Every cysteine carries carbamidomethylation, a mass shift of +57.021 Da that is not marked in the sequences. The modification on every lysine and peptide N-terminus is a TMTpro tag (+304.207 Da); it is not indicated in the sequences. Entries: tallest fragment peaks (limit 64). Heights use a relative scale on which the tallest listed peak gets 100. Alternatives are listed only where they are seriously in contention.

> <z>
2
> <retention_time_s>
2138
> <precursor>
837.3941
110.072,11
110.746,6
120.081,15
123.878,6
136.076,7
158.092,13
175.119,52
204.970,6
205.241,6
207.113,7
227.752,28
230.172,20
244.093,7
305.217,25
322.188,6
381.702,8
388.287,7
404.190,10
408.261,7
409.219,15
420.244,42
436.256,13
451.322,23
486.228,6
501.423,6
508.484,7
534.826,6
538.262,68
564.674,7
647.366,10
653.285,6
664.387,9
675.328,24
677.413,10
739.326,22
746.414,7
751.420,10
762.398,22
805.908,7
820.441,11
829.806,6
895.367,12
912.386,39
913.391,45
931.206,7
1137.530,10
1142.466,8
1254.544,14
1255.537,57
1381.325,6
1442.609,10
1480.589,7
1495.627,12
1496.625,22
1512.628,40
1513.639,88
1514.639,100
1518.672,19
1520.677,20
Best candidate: DINDQMDESFR
Reliability: 99%
Modifications: only the fixed ones | Chemical formula: C63[13C]7H109N17[15N]2O26S | Monoisotopic mass: 1672.7687 Da | Mass error: +2.9 ppm | Observed mass: 1672.774 Da
What each peak is: {"y1": 175.119, "y2": 322.188, "y3": 409.219, "y4": 538.262, "y5": 653.285, "y7": 912.386, "y10": 1254.544, "b1": 420.244, "b3": 647.366, "b4": 762.398, "y1-17": 158.092, "y7-17": 895.367, "imm. F": 120.081, "whole tag": 305.217, "y7 13C": 913.391}

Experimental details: In terms of species, the sample is from Homo sapiens. Conditions of this sample: material: cells. The protease used was trypsin. Note that fragmentation was by HCD.